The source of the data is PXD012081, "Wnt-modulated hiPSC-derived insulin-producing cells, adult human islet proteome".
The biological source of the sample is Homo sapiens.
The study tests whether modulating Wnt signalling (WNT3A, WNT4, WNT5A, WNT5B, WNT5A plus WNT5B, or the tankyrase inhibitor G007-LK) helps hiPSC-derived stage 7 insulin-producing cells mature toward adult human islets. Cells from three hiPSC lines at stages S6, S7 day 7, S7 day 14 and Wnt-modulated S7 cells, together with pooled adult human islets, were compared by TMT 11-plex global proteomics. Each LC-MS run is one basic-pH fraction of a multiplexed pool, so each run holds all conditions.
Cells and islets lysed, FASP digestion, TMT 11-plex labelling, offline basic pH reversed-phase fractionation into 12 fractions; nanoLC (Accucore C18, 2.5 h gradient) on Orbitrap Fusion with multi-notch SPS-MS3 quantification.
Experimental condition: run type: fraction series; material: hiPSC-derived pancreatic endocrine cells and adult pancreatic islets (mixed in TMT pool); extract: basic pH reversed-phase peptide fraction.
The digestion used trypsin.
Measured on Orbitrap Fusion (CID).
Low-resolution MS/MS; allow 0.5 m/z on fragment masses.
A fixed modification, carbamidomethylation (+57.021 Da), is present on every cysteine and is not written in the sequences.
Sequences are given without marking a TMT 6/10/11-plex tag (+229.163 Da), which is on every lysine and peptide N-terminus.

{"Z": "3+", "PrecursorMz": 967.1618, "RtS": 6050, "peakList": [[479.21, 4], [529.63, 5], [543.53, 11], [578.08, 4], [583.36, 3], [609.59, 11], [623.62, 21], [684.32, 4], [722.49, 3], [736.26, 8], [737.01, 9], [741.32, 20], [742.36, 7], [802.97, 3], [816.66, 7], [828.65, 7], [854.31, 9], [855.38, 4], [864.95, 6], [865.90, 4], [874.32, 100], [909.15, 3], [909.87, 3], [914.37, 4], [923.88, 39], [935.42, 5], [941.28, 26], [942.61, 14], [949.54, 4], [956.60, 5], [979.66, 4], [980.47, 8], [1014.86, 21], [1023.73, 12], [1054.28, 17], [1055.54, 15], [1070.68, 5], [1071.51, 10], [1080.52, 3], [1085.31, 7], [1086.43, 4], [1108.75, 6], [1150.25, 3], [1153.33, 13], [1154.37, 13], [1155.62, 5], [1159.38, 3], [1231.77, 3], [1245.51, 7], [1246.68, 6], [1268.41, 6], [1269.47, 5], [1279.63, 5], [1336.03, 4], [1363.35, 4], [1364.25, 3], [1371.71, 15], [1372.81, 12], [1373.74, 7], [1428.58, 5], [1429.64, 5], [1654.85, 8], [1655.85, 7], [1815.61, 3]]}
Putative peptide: LKQQECPECDVLSLGTYSASR
Confidence in the match: almost certain, 99%
Modifications: only the fixed ones
Calculated mass: 2898.4621 Da
Precursor error: +0.5 ppm
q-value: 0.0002
Source protein: Alpha-1,6-mannosyl-glycoprotein 2-beta-N-acetylglucosaminyltransferase (MGAT2, Q10469)
Taxon: Homo sapiens
Neutral mass: 2898.464 Da
Residues whose order the peaks leave open: L1-Q4, P7-E8, T16-S20
Annotation:
684.32	y6
741.32	y7
854.31	y8
941.28	y9
1054.28	y10
1153.33	y11
1268.41	y12
1428.58	y13
1654.85	y15
956.60	b4
1085.31	b5
543.53	b5^2
1245.51	b6
623.62	b6^2
736.26	b8^2
874.32	b10^2
923.88	b11^2
1023.73	b13^2
1108.75	b15^2
1363.35	b20^2
914.37	b11-18^2
1014.86	b13-17^2 or b13-18^2
1071.51	b14-17^2 or b14-18^2
742.36	y7 M+1
855.38	y8 M+1
1086.43	b5 M+1
1246.68	b6 M+1
1269.47	y12 M+1
1429.64	y13 M+1
1655.85	y15 M+1